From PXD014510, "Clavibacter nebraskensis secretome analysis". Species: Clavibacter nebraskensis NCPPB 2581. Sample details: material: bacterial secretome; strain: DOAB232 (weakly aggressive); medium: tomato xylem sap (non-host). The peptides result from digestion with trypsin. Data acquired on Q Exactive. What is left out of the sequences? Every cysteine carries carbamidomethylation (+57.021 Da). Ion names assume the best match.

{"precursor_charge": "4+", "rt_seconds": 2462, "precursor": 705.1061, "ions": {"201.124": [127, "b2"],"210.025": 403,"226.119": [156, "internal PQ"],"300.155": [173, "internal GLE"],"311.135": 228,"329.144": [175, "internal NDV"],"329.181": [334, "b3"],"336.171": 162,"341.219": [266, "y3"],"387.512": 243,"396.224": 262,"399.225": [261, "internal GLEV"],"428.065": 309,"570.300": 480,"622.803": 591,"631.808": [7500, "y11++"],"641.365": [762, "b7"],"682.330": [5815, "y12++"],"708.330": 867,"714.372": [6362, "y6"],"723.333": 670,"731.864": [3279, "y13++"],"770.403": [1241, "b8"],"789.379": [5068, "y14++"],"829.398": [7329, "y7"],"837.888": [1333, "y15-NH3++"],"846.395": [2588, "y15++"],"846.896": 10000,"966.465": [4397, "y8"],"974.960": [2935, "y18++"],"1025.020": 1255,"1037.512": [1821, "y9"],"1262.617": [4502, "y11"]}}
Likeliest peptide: SLQAAGLEVGSINDVTPQAHN(deam)GCRPPK - very high
Modifications: deamidation on N21
Calculated monoisotopic mass: 2816.3875 Da
Precursor mass error: +2.7 ppm
Intensity explained: 78%
Taxon: Clavibacter nebraskensis
Residues whose order the peaks leave open: S1-L2, A4-L7, G10-I12, P17-Q18, G22-R24, P25-K27